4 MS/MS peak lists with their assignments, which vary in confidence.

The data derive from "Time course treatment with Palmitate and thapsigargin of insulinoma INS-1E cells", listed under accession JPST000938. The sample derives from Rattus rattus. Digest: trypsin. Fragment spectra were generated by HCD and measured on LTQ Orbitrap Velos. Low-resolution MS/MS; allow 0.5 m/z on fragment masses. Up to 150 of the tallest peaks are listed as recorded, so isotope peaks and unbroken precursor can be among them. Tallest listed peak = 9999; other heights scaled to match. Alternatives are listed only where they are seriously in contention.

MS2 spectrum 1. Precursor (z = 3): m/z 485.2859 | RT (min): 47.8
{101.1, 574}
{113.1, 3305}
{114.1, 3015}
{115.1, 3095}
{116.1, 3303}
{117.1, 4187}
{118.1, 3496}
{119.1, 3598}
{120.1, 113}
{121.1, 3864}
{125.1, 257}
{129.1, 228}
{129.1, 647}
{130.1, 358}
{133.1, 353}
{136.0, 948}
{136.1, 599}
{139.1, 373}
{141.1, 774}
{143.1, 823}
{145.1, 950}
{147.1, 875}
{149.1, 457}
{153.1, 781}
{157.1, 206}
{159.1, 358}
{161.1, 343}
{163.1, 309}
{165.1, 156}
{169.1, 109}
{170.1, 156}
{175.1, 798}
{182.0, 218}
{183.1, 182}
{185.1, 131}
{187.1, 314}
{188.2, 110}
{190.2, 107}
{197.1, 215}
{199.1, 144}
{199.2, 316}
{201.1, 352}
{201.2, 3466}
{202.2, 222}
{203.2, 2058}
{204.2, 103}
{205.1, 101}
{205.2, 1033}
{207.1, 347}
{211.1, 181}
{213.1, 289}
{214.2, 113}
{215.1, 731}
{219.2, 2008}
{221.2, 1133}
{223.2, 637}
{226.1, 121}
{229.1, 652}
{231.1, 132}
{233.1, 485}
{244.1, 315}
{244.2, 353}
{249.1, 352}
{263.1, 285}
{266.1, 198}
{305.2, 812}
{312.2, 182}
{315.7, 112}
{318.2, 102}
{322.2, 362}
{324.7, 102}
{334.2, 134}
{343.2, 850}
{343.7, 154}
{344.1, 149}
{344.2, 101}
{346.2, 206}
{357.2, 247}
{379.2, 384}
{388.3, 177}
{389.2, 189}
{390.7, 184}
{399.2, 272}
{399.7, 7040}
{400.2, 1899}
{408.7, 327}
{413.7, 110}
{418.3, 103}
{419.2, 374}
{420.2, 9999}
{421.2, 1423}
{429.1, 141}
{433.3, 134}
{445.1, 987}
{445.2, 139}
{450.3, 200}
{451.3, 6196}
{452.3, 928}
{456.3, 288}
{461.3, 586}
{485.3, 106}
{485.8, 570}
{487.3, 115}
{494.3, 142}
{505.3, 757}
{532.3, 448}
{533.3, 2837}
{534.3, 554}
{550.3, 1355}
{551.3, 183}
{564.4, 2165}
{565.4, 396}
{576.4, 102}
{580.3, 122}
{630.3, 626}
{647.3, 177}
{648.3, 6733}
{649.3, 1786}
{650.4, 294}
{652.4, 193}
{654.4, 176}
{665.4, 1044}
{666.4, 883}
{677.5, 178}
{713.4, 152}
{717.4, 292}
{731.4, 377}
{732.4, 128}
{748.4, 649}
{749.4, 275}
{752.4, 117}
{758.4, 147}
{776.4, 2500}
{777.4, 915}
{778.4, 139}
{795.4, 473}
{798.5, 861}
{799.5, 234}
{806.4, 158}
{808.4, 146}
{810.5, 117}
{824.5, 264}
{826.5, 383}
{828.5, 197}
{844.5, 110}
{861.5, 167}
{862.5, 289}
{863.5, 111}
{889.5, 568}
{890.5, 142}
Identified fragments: 451.3 y1 +K[iTRAQ8plex]; 564.4 y2 +L; 419.2 b1 +[iTRAQ8plex]-N; 648.3 b3 +DN; 630.3 b3-H2O; 452.3 y1 13C; 565.4 y2 13C; 649.3 b3 13C
Suggested sequence: [iTRAQ8plex]-NDNELLK[iTRAQ8plex] (confidence 0.75)
Measured neutral mass: 1452.836 Da

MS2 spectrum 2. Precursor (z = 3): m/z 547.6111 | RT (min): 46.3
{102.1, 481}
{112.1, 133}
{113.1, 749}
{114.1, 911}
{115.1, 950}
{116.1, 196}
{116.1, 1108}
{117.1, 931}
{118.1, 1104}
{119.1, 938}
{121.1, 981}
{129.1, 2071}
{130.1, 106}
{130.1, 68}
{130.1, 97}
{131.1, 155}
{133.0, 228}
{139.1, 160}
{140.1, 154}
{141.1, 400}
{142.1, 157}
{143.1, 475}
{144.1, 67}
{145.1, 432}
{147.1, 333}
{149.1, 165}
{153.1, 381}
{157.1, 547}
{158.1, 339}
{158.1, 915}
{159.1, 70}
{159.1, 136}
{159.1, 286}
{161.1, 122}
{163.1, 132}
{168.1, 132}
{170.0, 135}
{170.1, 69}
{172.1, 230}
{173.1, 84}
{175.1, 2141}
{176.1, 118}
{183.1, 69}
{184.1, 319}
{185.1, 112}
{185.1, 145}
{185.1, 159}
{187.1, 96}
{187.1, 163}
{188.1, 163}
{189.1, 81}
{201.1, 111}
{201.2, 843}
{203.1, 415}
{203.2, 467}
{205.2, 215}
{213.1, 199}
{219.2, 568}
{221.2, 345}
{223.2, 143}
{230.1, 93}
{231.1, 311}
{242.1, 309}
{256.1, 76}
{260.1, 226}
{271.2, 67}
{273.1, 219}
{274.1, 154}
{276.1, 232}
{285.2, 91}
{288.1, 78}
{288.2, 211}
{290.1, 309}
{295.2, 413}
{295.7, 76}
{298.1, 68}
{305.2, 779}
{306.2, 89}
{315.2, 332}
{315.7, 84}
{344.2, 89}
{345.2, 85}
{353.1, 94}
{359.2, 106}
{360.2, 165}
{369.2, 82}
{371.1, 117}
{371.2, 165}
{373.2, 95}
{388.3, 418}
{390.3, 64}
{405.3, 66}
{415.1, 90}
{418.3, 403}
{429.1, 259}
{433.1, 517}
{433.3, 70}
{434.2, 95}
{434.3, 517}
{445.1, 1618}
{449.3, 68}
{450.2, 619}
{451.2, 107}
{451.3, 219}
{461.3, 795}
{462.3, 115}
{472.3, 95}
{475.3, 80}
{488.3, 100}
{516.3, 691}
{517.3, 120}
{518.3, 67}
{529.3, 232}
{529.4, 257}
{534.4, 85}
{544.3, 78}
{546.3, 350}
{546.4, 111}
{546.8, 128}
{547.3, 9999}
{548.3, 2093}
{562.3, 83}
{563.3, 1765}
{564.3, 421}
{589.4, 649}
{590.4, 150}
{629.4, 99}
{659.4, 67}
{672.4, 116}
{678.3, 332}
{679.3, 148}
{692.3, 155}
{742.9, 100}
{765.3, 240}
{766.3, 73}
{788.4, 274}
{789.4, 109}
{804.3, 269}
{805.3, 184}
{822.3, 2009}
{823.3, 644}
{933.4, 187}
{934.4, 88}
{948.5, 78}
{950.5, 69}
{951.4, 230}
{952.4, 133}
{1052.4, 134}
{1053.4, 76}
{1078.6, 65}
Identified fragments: 175.1 y1 +R; 475.3 y4 +RSG; 589.4 y5 +N; 295.2 y5 2+; 951.4 y8 +SM[Oxidation]Q; 461.3 b1 +[iTRAQ8plex]-R; 231.1 b1 2+; 1052.4 b6; 157.1 y1-H2O; 462.3 b1 13C; 590.4 y5 13C; 952.4 y8 13C; 1053.4 b6 13C
Suggested sequence: [iTRAQ8plex]-RDNSM[Oxidation]QNRSGR (confidence 0.30); [iTRAQ8plex]-EEDGREAVEFR (confidence 0.15)
More than one sequence is compatible with the scan.
Measured neutral mass: 1639.811 Da

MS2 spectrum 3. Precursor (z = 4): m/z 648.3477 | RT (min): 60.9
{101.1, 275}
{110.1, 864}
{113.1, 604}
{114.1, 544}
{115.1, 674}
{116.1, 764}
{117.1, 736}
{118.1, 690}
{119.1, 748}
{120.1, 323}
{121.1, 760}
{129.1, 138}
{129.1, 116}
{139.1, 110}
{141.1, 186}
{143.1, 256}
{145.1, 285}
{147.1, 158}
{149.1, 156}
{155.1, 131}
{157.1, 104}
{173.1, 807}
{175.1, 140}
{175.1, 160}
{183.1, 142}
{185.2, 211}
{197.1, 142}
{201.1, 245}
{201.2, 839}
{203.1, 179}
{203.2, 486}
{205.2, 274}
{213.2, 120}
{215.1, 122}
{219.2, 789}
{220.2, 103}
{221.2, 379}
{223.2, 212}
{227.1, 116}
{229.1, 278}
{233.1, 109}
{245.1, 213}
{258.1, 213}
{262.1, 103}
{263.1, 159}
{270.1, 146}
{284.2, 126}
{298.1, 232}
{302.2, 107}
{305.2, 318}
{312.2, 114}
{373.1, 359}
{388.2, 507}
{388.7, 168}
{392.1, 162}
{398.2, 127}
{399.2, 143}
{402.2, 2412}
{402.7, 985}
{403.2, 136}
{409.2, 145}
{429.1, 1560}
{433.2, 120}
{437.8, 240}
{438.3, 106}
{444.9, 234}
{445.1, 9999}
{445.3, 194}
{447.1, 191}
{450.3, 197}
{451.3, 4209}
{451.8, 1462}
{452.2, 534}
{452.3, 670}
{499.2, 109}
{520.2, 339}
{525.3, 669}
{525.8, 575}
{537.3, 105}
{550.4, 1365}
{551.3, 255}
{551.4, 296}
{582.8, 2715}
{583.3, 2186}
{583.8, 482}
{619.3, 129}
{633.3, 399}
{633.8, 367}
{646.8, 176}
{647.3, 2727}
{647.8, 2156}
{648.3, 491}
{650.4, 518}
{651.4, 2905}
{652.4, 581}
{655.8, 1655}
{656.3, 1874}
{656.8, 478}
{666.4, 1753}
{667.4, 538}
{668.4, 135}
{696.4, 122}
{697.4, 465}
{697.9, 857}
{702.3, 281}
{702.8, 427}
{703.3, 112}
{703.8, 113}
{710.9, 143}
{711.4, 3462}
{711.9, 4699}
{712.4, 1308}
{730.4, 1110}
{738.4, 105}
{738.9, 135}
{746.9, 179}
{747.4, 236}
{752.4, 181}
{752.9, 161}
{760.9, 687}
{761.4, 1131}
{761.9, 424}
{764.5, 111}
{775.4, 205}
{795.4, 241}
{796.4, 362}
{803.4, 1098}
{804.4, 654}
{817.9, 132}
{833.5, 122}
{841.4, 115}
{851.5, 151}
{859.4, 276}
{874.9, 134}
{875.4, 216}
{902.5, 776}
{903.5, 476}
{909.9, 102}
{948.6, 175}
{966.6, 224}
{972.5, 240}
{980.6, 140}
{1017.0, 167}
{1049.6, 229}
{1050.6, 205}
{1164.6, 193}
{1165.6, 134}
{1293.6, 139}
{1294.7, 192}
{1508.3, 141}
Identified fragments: 730.4 y7; 650.4 b3 +[iTRAQ8plex]-TDE; 747.4 b4 +P; 402.7 b5 2+ +G; 902.5 b14 2+
Suggested sequence: [iTRAQ8plex]-TDEPGVFILDLLEGGLAAQDGR (confidence 0.50)
Measured neutral mass: 2589.362 Da

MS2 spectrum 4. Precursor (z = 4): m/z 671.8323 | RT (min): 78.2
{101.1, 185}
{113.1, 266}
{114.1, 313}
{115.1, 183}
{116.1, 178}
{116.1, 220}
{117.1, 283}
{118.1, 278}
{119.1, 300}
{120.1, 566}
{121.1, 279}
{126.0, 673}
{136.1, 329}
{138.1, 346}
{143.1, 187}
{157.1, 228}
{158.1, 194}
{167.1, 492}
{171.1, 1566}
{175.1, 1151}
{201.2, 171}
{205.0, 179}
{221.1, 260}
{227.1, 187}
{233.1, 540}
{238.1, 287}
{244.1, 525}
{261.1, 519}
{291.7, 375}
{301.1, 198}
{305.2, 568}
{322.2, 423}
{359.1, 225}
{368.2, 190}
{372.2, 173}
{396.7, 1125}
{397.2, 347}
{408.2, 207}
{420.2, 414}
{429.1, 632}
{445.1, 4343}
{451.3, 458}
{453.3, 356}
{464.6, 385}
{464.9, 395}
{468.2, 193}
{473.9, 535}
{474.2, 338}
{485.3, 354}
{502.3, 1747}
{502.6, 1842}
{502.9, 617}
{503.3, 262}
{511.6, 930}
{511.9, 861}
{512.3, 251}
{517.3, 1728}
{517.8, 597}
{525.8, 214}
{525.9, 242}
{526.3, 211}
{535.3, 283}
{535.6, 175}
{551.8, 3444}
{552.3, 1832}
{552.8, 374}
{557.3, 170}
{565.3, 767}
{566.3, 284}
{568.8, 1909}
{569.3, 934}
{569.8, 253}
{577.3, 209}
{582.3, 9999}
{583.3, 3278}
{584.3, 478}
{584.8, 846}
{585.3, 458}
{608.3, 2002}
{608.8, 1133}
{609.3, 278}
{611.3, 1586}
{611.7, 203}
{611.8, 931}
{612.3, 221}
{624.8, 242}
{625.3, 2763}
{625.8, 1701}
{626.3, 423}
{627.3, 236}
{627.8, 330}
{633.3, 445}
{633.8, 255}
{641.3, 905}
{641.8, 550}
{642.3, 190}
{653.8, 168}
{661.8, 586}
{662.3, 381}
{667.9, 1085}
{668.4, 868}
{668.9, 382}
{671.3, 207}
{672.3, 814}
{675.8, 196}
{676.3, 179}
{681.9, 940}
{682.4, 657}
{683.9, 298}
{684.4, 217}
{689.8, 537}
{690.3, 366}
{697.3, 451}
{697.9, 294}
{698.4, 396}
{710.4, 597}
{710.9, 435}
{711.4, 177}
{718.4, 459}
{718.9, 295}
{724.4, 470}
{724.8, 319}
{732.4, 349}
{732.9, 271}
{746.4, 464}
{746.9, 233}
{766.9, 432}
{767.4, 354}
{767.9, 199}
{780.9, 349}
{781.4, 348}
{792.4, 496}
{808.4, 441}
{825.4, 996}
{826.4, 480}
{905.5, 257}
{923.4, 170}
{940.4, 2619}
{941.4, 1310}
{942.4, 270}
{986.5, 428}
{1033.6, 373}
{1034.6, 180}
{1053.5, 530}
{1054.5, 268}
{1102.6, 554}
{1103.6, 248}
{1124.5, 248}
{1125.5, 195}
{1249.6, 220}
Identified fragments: none
Suggested sequence: none found
Measured neutral mass: 2683.300 Da